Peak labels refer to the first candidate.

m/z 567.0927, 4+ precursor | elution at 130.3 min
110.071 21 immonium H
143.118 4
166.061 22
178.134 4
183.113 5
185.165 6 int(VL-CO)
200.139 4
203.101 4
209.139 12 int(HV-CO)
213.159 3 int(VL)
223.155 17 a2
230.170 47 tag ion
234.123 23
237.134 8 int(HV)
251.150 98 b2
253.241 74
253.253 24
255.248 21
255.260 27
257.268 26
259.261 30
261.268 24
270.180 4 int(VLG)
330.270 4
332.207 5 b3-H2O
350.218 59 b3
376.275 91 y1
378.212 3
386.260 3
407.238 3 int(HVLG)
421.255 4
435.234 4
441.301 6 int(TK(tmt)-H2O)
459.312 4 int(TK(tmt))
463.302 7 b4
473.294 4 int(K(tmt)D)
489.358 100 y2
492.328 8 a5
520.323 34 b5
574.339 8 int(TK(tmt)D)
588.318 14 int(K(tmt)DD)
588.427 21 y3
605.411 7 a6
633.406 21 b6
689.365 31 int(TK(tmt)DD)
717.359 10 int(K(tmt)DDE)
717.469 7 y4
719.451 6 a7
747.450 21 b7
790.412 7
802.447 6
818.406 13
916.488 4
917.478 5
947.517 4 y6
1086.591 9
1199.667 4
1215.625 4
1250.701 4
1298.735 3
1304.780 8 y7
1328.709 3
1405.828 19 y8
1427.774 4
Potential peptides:
#1 LHVLGLNITK(tmt)DDEVLK(tmt) (prob. 99%)
Mods: a TMT 6/10/11-plex tag on K10 and a TMT 6/10/11-plex tag on K16
Precursor error: -4.1 ppm
Explained intensity: 66%
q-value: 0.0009
Protein's organism: Mytilus galloprovincialis
Residues the ladder does not order: L1-H2

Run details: Sample from Mytilus galloprovincialis. Protein extraction, acetone precipitation, TCEP reduction, iodoacetamide alkylation, trypsin digestion, TMT10plex labelling, multiplexing and pre-fractionation into 8 fractions; LC-ESI-MS/MS on an LTQ Orbitrap Elite. Proteins were subjected to digestion with trypsin. The mass spectrometer was LTQ Orbitrap Elite.